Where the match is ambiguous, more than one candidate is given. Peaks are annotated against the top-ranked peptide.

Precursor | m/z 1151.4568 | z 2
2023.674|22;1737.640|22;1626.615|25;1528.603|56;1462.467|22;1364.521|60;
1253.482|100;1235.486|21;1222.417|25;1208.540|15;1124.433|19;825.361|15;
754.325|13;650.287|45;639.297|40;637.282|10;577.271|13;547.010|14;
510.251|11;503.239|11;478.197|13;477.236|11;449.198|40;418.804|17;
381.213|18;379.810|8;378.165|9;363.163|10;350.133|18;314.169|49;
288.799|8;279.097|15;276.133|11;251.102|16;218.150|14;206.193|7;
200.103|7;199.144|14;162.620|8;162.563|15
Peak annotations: {"y2 +AK": 218.15, "y3 +Y": 381.21, "y4 +E": 510.25, "y5 +E": 639.30, "y6 +D": 754.33, "y7 +A": 825.36, "y10 +S[Phospho]DD": 1222.42, "b2 +VV": 199.14, "b3 +D": 314.17, "b4 +Y": 477.24, "y10-H3PO4": 1124.43, "y11-H3PO4": 1253.48, "y13-H3PO4": 1528.60, "int. AQ": 200.10, "int. DY-CO": 251.10, "int. QF": 276.13, "int. DY": 279.10, "int. DYA": 350.13, "int. VDY": 378.17, "int. DYAQ": 478.20}
Hits:
  VVDYAQFQES[Phospho]DDADEEYAK, probability 99%
Calculated monoisotopic mass: 2300.8998 Da
Precursor mass error: -0.3 ppm
Share of listed intensity explained: 55%
Bonds covered: 10 of 18
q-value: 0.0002
From protein: Nuclear ubiquitous casein and cyclin-dependent kinase substrate 1-like isoform X1 (LOC113069099, A0A6P6MN82)
Residues: 10-28
Precursor neutral mass: 2300.899 Da

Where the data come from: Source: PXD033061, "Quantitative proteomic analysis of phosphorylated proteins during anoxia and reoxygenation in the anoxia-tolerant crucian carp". The sample was obtained from Carassius carassius. Conditions of this sample: material: brain; extract: phosphopeptides (TiO2 enrichment). Proteins were proteolysed with trypsin. The mass spectrometer used for acquisition was Q Exactive.